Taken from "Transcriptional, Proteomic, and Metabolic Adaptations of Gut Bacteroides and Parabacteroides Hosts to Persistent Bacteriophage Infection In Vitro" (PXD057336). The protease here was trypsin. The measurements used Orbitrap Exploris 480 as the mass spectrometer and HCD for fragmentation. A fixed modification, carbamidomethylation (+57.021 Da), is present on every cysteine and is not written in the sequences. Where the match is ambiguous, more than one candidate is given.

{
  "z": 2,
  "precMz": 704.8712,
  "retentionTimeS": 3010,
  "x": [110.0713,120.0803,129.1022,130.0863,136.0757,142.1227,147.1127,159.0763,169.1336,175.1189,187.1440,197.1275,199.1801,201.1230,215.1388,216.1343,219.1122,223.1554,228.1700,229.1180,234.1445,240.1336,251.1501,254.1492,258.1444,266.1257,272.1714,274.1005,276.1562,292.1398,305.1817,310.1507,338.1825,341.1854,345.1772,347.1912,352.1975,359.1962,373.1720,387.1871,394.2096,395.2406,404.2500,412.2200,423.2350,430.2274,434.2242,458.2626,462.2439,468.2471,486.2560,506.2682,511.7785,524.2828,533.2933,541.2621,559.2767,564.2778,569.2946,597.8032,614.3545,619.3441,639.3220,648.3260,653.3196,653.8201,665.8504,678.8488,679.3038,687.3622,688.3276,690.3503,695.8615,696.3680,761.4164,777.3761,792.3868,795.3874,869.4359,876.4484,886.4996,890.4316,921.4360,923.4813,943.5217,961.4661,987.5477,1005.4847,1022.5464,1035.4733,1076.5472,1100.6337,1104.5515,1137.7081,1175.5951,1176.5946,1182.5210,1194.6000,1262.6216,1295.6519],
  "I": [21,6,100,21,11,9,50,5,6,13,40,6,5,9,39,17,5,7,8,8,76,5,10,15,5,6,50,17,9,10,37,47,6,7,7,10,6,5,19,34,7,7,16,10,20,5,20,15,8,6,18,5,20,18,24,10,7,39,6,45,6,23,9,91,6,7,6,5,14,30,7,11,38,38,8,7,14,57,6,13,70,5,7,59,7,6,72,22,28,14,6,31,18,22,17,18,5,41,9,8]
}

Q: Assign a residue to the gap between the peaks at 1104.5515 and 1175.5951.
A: The gap is 71.0436, which matches alanine (A), residue mass 71.0371.

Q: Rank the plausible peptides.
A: LTGDVKFDEVASK, probability 99%

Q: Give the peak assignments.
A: 147.11 = y1, 234.14 = y2, 305.18 = y3, 404.25 = y4, 533.29 = y5, 648.33 = y6, 795.39 = y7, 923.48 = y8, 462.24 = y8(2+), 1022.55 = y9, 511.78 = y9(2+), 569.29 = y10(2+), 1194.60 = y11, 597.80 = y11(2+), 1295.65 = y12, 215.14 = b2, 387.19 = b4, 486.26 = b5, 614.35 = b6, 761.42 = b7, 876.45 = b8, 1005.48 = b9, 1104.55 = b10, 1175.60 = b11, 1262.62 = b12, 129.10 = y1-H2O, 130.09 = y1-NH3, 216.13 = y2-H2O, 777.38 = y7-H2O, 1176.59 = y11-H2O, 639.32 = y12-H2O(2+), 197.13 = b2-H2O, 254.15 = b3-H2O, 468.25 = b5-H2O, 187.14 = a2, 458.26 = a5, 695.86 = p-H2O(2+), 159.08 = internal-TG, 201.12 = internal-EV-CO, 228.17 = internal-VK, 229.12 = internal-EV, 240.13 = internal-VAS-H2O, 258.14 = internal-VAS, 274.10 = internal-TGD, 373.17 = internal-TGDV, 120.08 = immonium F, 696.37 = p-H2O(2+) 13C
Probable second peptide in the scan: ATHITPVATLTER [z=2] - 175.12 = y1, 310.15 = b3, 423.24 = b4, 524.28 = b5, 619.34 = y5, 886.50 = y8, 987.55 = y9, 1100.63 = y10